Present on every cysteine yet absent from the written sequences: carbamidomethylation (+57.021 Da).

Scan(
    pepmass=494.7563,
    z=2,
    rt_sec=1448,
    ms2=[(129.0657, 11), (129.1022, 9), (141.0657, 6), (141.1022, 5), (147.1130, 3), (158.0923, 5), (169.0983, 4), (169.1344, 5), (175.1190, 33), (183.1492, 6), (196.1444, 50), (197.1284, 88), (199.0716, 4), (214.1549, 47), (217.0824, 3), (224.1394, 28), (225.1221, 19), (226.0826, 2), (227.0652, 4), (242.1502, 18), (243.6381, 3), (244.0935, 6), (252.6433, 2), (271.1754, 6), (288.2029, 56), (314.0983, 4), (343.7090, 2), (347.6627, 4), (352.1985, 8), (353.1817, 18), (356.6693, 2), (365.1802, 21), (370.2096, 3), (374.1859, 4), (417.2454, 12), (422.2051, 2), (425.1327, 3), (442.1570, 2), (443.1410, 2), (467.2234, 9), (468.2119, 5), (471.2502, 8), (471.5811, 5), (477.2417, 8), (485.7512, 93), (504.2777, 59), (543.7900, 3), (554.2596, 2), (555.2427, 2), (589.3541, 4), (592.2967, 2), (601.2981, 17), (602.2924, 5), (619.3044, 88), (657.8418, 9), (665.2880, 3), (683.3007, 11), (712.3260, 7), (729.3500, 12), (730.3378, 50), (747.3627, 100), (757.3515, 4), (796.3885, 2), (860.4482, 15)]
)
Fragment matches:
175.1190,y1 +R
288.2029,y2 +L
417.2454,y3 +E
504.2777,y4 +S
252.6433,y4²⁺
619.3044,y5 +D
747.3627,y6 +Q
374.1859,y6²⁺
860.4482,y7 +L
242.1502,b2 +QL
370.2096,b3 +Q
158.0923,y1-NH3
271.1754,y2-NH3
243.6381,y4-H2O²⁺
601.2981,y5-H2O
729.3500,y6-H2O
730.3378,y6-NH3
365.1802,y6-H2O²⁺
224.1394,b2-H2O
225.1221,b2-NH3
352.1985,b3-H2O
353.1817,b3-NH3
467.2234,b4-H2O
468.2119,b4-NH3
554.2596,b5-H2O
555.2427,b5-NH3
683.3007,b6-H2O
796.3885,b7-H2O
214.1549,a2
485.7512,p-H2O²⁺
199.0716,SE-H2O internal
217.0824,SE internal
244.0935,QD internal
Top hit: QLQDSELR
Confidence: very high
Other candidates: none found
Explained intensity: 74%
Bond coverage: 7 of 7
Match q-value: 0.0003
Organism: Dicentrarchus labrax
Neutral mass: 987.498 Da
Residues the ladder does not order: none

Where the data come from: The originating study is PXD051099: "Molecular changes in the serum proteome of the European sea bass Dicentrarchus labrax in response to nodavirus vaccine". The sample was taken from Dicentrarchus labrax. The sample: material: blood serum. The enzyme used for digestion was trypsin. The instrument was Orbitrap Exploris 480.